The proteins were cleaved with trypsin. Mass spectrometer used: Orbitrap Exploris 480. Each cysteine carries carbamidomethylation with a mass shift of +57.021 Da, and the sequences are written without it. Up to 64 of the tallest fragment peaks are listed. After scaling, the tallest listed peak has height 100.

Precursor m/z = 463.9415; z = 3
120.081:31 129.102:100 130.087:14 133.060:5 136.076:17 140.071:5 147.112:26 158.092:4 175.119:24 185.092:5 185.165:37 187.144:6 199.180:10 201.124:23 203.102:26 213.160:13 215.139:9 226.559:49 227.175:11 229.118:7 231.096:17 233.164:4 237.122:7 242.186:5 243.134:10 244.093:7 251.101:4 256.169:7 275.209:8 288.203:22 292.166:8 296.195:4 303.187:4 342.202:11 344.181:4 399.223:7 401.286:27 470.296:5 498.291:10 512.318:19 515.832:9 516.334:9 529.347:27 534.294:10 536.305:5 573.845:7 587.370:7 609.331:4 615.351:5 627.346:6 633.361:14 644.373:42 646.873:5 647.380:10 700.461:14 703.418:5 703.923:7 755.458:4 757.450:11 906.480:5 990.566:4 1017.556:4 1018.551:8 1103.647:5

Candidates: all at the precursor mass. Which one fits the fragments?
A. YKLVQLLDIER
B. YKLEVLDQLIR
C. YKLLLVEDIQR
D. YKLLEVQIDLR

Select B (YKLEVLDQLIR).

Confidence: 99%
Matched peaks:
- imm(Y), 136.076
- y1-17, 158.092
- y1, 175.119
- y2, 288.203
- b2, 292.166
- internal LEV, 342.202
- y3, 401.286
- internal KLEV, 470.296
- y4-17, 512.318
- y4, 529.347
- b4, 534.294
- b5-18, 615.351
- y5-17, 627.346
- b5, 633.361
- y5, 644.373
- y6, 757.450